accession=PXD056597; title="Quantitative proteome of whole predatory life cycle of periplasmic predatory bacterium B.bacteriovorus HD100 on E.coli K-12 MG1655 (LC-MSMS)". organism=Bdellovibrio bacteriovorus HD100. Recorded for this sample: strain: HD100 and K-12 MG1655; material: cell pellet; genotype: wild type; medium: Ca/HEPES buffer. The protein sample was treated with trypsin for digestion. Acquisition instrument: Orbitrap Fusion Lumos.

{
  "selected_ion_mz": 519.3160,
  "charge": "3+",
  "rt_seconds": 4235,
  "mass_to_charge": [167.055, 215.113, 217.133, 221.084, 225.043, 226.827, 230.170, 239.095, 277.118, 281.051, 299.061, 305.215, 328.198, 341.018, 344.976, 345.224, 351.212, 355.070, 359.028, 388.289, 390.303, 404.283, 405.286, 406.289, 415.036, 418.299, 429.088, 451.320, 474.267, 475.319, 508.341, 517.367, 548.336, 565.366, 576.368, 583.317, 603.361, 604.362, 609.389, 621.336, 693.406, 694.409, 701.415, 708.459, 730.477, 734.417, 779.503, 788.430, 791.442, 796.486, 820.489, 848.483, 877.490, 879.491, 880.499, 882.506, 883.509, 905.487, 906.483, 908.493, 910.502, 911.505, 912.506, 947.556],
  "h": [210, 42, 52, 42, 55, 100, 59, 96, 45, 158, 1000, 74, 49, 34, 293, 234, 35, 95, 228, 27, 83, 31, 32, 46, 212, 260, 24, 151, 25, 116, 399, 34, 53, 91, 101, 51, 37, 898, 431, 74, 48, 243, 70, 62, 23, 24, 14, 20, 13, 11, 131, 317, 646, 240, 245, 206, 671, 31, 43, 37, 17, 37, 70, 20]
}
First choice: [TMTpro]-LGEPFVTGK[TMTpro]
Assignment confidence: 0.99
Mods: a TMTpro tag on the N-terminus and a TMTpro tag on K9
Molecular formula: C60[13C]14H120N12[15N]4O19
Explained intensity: 33%
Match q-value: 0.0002
Source protein: histidine kinase (Bd3367, Q6MI13)
Neutral mass: 1554.926 Da
Order not fixed by the main ion series: none
Labelled peaks:
y1 +K[TMTpro] 451.320
y2 +G 508.341
y3 +T 609.389
y4 +V 708.459
b1 +[TMTpro]-L 418.299
b2 +G 475.319
b3 +E 604.362
b4 +P 701.415
b5 +F 848.483
b6 +V 947.556
a1 390.303
a3 576.368
a5 820.489
whole tag 305.215